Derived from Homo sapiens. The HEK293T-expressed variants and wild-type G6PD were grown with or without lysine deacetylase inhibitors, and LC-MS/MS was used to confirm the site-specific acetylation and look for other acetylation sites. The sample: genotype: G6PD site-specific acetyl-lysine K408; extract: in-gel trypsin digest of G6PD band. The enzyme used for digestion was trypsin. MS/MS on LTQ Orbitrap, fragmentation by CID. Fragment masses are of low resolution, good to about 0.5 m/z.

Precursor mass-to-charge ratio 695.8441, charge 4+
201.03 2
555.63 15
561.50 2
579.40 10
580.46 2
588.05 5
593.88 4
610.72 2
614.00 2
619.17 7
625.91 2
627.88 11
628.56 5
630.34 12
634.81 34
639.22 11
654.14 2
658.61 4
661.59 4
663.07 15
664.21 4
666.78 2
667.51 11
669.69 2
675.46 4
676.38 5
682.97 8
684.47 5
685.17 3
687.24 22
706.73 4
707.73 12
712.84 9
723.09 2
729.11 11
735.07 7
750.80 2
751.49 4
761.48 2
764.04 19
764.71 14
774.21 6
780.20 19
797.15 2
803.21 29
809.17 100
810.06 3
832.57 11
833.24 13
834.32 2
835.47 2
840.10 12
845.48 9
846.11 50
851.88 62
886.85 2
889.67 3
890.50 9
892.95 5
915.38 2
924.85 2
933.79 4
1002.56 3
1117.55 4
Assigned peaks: y4+ (579.40) | y11++ (707.73) | y12++ (764.04) | y13++ (832.57) | y13+++ (555.63) | y15++ (933.79) | y20+++ (809.17) | y21+++ (851.88) | b8+ (915.38) | b9+ (1002.56) | b10+ (1117.55) | b11++ (627.88) | b12++ (684.47) | y5-H2O+ (676.38) | a2+ (201.03) | y4+ M+1 (580.46)
Candidates:
#1 DLQSSDRLSN[+0.9840]HISSLFREDQIYR (80%)
#2 DLQ[+0.9840]SSDRLSNHISSLFREDQIYR (10%)
Localization is not certain.
From protein: Glucose-6-phosphate 1-dehydrogenase (G6PD, P11413)
Location: 176-198
Taxon: Homo sapiens